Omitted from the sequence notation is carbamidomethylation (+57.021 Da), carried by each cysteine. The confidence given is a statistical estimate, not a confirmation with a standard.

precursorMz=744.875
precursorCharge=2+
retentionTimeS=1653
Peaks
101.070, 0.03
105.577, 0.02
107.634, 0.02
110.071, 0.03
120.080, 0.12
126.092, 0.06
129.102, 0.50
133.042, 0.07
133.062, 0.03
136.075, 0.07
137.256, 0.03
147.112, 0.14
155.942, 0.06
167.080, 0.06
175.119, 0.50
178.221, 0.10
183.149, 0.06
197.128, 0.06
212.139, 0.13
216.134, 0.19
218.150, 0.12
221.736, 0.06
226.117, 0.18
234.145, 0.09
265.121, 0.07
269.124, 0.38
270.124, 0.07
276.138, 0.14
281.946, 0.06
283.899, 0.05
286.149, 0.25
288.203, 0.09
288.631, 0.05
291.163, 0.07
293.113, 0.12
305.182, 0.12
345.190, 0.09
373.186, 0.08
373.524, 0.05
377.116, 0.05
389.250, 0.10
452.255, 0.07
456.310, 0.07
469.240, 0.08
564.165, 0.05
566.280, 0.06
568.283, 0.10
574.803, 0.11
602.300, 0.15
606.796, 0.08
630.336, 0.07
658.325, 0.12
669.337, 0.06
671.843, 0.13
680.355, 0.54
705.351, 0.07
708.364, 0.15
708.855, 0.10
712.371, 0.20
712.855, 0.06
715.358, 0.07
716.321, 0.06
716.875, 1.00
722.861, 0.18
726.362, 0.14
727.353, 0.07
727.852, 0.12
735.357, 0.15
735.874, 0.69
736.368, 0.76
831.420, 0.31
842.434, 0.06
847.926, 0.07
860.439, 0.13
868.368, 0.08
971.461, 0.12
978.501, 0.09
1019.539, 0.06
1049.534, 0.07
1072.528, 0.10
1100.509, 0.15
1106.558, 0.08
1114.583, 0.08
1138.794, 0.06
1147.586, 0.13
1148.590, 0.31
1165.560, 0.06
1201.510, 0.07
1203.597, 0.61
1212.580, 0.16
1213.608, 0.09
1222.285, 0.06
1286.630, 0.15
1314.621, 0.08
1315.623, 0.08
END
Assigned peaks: 175.119 y1 +R | 288.203 y2 +L | 389.250 y3 +T | 831.420 y7 | 978.501 y8 +F | 1049.534 y9 +A | 1106.558 y10 +G | 1203.597 y11 +P | 602.300 y11(2+) | 680.355 y12(2+) +R | 286.149 b2 +ER | 658.325 b6 | 971.461 b9 +PSE | 1100.509 b10 +E | 1314.621 b12 +TL | 671.843 y12-NH3(2+) | 269.124 b2-NH3 | 630.336 a6 | 1286.630 a12 | 735.874 p-H2O(2+) | 736.368 p-NH3(2+) | 226.117 internal-PGA | 373.186 internal-PGAF | 120.080 F immonium | 1315.623 b12 M+1
Ranking:
1. ERPGAFPSEETLR [very high]
Chemical formula: C64H101N19O22 | Calculated monoisotopic mass: 1487.7369 Da

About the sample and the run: Recorded for this sample: run type: standard. Fragmentation = HCD. Source: synthetic peptides.